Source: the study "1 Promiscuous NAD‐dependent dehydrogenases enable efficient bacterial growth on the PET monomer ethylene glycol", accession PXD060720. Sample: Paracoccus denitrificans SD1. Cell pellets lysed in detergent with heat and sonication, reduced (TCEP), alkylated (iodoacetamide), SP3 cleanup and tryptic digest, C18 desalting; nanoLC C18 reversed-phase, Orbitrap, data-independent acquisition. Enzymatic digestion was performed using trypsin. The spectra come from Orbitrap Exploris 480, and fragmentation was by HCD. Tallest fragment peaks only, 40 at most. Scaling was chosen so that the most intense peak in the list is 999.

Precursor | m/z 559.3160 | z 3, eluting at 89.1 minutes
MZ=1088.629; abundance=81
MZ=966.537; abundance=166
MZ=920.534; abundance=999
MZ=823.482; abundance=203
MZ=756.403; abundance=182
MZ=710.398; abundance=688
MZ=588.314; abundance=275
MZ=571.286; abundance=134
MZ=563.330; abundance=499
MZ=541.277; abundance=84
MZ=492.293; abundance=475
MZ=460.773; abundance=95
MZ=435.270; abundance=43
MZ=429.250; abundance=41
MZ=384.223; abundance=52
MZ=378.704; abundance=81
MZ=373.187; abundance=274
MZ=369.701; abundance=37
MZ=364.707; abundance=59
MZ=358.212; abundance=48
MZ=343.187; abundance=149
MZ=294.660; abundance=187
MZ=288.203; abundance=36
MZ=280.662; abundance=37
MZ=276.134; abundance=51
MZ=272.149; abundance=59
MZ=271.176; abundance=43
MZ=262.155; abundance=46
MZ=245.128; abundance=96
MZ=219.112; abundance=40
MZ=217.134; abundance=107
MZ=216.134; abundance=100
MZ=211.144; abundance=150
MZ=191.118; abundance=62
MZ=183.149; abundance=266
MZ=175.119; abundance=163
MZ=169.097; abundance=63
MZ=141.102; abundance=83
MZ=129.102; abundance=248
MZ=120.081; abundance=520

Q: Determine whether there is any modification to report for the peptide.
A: No, none.

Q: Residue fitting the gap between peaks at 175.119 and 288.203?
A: The spacing comes out at 113.084. That corresponds to leucine or isoleucine (L/I), residue mass 113.084.

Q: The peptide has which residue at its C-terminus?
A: Arginine, written R.

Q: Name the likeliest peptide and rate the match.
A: SKPFQPAPLFAGFIR (confidence 98%)

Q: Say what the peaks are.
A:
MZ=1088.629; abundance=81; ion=y10
MZ=966.537; abundance=166; ion=b9
MZ=920.534; abundance=999; ion=y8
MZ=823.482; abundance=203; ion=y7
MZ=756.403; abundance=182; ion=b7
MZ=710.398; abundance=688; ion=y6
MZ=588.314; abundance=275; ion=b5
MZ=571.286; abundance=134; ion=b5-NH3
MZ=563.330; abundance=499; ion=y5
MZ=541.277; abundance=84; ion=int. PFQPA
MZ=492.293; abundance=475; ion=y4
MZ=460.773; abundance=95; ion=y8++
MZ=435.270; abundance=43; ion=y3
MZ=429.250; abundance=41; ion=int. APLF
MZ=384.223; abundance=52; ion=unassigned
MZ=378.704; abundance=81; ion=b7++
MZ=373.187; abundance=274; ion=int. PFQ
MZ=369.701; abundance=37; ion=b7-H2O++
MZ=364.707; abundance=59; ion=unassigned
MZ=358.212; abundance=48; ion=int. PLF
MZ=343.187; abundance=149; ion=b6++
MZ=294.660; abundance=187; ion=b5++
MZ=288.203; abundance=36; ion=y2
MZ=280.662; abundance=37; ion=unassigned
MZ=276.134; abundance=51; ion=int. FQ
MZ=272.149; abundance=59; ion=unassigned
MZ=271.176; abundance=43; ion=y2-NH3
MZ=262.155; abundance=46; ion=unassigned
MZ=245.128; abundance=96; ion=int. PF
MZ=219.112; abundance=40; ion=int. FA
MZ=217.134; abundance=107; ion=int. PF-CO
MZ=216.134; abundance=100; ion=b2
MZ=211.144; abundance=150; ion=int. PL
MZ=191.118; abundance=62; ion=int. FA-CO
MZ=183.149; abundance=266; ion=int. PL-CO
MZ=175.119; abundance=163; ion=y1
MZ=169.097; abundance=63; ion=int. PA
MZ=141.102; abundance=83; ion=int. PA-CO
MZ=129.102; abundance=248; ion=unassigned
MZ=120.081; abundance=520; ion=imm F

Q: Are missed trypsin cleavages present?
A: There are none.